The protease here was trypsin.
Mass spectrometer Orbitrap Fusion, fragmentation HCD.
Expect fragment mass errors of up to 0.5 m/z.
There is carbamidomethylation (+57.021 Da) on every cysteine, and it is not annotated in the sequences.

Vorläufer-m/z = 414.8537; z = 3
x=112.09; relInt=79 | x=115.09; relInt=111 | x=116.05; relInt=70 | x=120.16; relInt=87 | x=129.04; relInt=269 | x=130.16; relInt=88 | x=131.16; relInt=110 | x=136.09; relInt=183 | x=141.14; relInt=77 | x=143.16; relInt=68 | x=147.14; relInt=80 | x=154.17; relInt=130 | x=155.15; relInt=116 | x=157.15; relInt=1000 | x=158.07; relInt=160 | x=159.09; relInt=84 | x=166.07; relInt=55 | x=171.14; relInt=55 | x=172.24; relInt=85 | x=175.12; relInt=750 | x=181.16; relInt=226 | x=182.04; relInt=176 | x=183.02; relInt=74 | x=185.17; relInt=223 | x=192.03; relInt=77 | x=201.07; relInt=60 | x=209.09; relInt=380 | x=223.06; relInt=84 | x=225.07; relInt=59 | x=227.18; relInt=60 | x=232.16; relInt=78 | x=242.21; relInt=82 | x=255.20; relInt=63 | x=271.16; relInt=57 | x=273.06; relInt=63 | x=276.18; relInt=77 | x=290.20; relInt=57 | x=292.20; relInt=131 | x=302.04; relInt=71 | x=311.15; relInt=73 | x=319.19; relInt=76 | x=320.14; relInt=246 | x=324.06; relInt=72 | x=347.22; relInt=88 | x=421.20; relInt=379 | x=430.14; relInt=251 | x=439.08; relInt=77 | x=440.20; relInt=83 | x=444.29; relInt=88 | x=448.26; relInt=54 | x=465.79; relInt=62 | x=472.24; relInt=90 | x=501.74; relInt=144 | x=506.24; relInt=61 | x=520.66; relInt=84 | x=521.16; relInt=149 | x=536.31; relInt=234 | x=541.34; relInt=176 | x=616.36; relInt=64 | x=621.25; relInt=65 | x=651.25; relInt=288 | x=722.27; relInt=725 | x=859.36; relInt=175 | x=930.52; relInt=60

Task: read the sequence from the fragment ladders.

The precursor's neutral mass is 1241.539 Da, given m/z 414.8537 and charge 3+.

The y ions, taken from the C-terminus, build up from water plus a proton (19.018):
y1 175.12: +156.10 = R
y2 290.20: +115.08 = D
y3 421.20: +131.00 = M
y4 536.31: +115.11 = D
y5 651.25: +114.94 = D
y6 722.27: +71.02 = A
y7 859.36: +137.09 = H
y8 930.52: +71.16 = A
From the end of the y ladder to the whole peptide (MH+): 312.03 = a mass that would fit R + R

So far the sequence reads [312.03]AHADDMDR, with masses in place of the unread parts.

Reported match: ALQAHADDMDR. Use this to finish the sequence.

312.03 Da is ALQ, whose residues add up to 312.180.
Whole peptide: calculated 1241.546 Da, measured 1241.539.

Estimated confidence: firm
Matched peaks: a2 or y1-H2O 157.15 | y1 175.12 | b2 185.17 | y2 290.20 | y3 421.20 | y7++ 430.14 | y8++ 465.79 | y4 536.31 | y5 651.25 | y6 722.27 | y7 859.36 | y8 930.52